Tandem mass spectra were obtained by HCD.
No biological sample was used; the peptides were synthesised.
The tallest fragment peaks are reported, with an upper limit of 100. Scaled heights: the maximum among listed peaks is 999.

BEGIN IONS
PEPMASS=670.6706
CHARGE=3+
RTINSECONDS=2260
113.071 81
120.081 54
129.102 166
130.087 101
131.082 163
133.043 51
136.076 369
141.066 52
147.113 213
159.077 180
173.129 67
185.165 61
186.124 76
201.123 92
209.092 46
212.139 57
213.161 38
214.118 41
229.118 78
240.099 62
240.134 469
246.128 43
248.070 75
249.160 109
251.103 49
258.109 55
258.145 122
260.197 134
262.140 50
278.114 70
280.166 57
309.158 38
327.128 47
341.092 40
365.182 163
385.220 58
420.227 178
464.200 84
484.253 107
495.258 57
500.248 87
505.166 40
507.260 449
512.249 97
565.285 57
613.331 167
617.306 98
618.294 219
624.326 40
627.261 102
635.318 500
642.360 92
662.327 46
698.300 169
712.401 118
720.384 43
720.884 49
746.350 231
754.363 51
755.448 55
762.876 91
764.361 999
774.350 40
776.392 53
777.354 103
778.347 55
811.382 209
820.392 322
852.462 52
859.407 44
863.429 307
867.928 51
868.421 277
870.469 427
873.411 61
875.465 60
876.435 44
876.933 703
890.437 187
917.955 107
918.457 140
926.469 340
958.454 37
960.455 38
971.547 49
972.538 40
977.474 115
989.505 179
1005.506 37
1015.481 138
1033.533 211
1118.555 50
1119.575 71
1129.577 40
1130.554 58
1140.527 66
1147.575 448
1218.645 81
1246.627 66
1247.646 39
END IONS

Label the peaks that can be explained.
129.102,y1-H2O
130.087,y1-NH3
131.082,a2
133.043,imm(C(cam))
136.076,imm(Y)
141.066,b2-H2O
147.113,y1
159.077,b2
173.129,int TV-CO
185.165,int VL-CO
186.124,int NV-CO
201.123,int TV
213.161,int VL
214.118,int NV
229.118,int LD
240.099,int EQ-H2O
240.134,b3-H2O
248.070,int SC(cam)
258.109,int EQ
258.145,b3
260.197,y2
278.114,int YN
309.158,y5-H2O^2
385.220,int LDR
420.227,y3
500.248,int DRID
507.260,y4
565.285,b10-H2O^2
617.306,y5-H2O
618.294,y5-NH3
635.318,y5
642.360,b6
746.350,y6-H2O
754.363,y12-NH3^2
755.448,b7
762.876,y12^2
764.361,y6
811.382,y13-H2O^2
820.392,y13^2
852.462,b8-H2O
863.429,y7
867.928,y14-H2O^2
868.421,y14-NH3^2
870.469,b8
876.933,y14^2
917.955,y15-NH3^2
918.457,y15-NH3^2 isotope
926.469,y15^2
960.455,y8-NH3
977.474,y8
1005.506,p^2
1033.533,b9
1119.575,a10
1130.554,b10-NH3
1140.527,y9
1147.575,b10

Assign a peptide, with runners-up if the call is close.
#1 GTVLDRIDYNVEQSC(cam)IK, 0.99